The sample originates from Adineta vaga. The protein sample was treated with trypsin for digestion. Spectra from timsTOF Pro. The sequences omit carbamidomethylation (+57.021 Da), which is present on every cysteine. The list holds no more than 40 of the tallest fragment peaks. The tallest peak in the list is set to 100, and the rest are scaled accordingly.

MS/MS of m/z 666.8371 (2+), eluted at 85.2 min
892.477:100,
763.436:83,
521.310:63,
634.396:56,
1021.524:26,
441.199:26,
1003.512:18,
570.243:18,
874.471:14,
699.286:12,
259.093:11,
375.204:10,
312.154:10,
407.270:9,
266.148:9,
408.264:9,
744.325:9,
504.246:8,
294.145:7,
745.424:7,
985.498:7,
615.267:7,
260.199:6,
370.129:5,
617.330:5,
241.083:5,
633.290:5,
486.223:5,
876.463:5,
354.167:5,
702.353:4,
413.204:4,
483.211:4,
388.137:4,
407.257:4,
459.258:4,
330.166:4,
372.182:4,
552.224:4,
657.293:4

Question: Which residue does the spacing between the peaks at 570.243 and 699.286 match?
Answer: The step is 129.043; glutamate (E) has residue mass 129.043 and matches it.

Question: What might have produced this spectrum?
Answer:
#1 [Gln->pyro-Glu]-QSLEEEINFLK: secure, 99%

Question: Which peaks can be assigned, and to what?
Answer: y2 at 260.199 | y3 at 407.270 | y4 at 521.310 | y5 at 634.396 | y6 at 763.436 | y7 at 892.477 | y8 at 1021.524 | b3 at 312.154 | b4 at 441.199 | b5 at 570.243 | b6 at 699.286 | y6-H2O at 745.424 | y7-H2O at 874.471 | y8-H2O at 1003.512 | b3-H2O at 294.145 | a4 at 413.204 | EE-H2O internal at 241.083 | EE internal at 259.093 | SLE internal at 330.166 | INF internal at 375.204 | EEE internal at 388.137 | EEIN internal at 486.223 | EINF internal at 504.246

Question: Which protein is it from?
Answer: Uncharacterized protein (EDS130_LOCUS3751, A0A813RD28, Adineta ricciae), residues 314 to 324 (shared; other genes: 12).

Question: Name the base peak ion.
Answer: The ion y7 gives the peak at m/z 892.477; it corresponds to the last 7 residues (EEINFLK), charge 1+.

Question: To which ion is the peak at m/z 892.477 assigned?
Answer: At m/z 892.477 the ion is y7, which denotes the last 7 residues (EEINFLK), charge 1+.